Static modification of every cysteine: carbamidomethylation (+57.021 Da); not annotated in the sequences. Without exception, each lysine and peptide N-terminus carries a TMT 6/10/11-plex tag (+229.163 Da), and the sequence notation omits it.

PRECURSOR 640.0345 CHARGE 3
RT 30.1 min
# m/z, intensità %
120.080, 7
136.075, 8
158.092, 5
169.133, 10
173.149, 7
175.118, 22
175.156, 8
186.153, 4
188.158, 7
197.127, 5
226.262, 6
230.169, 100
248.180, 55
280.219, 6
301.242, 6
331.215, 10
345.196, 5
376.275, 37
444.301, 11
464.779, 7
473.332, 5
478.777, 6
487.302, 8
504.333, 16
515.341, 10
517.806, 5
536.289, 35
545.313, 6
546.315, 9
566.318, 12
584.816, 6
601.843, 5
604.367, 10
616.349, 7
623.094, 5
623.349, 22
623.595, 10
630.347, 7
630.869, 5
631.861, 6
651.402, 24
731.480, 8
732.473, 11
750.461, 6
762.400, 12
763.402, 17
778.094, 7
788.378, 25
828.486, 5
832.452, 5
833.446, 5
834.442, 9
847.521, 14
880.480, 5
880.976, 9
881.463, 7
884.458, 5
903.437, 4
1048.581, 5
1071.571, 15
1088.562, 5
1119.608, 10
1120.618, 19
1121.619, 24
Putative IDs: {"RAQATAQDPVFQK": "99%"}
Chemical formula: C79[13C]8H142N22[15N]2O24
Precursor mass error: -1.1 ppm
Intensity explained: 37%
Backbone bonds with an ion: 7 of 12
Order not fixed by the main ion series: R1-A6
Fragment annotation: Imm-F = 120.080; cleaved tag = 230.169; y1 = 376.275; b7++ = 478.777; y2-NH3 = 487.302; y2 = 504.333; b8++ = 536.289; b9++ = 584.816; y3 = 651.402; b12-NH3++ = 763.402; b6 = 828.486; y5 = 847.521; b8 = 1071.571

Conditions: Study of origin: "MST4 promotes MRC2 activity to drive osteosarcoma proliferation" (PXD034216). The sample analysed here came from Homo sapiens. Conditions of this sample: strain: SaOS-2; material: osteosarcoma cells; tmt mix: MST4 overexpression and empty vector control, three replicates each. The protein sample was treated with trypsin for digestion. Measured on Orbitrap Fusion (HCD).